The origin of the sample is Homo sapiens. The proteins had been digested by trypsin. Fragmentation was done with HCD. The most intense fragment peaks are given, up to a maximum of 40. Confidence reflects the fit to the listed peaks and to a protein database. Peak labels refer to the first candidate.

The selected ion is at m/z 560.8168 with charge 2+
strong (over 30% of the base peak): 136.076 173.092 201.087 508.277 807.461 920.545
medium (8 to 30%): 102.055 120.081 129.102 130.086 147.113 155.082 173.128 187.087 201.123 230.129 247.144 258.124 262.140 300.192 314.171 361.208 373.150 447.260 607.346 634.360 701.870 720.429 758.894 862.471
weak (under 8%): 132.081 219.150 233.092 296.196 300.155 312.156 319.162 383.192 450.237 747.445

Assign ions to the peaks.
147.113: y1, 262.140: y2, 361.208: y3, 508.277: y4, 607.346: y5, 720.429: y6, 807.461: y7, 920.545: y8, 201.087: b2, 314.171: b3, 129.102: y1-H2O, 130.086: y1-NH3, 383.192: b4-H2O, 173.092: a2, 173.128: int. LS-CO, 201.123: int. LS, 219.150: int. VF-CO, 247.144: int. VF, 300.192: int. SLV, 447.260: int. SLVF, 102.055: E immonium, 120.081: F immonium

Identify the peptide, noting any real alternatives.
AELSLVFVDK
Estimated probability: 99%

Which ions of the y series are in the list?
y1, y2, y3, y4, y5, y6, y7 and y8.

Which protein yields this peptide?
Long-chain-fatty-acid--CoA ligase 1 (ACSL1, P33121), residues 193 to 202.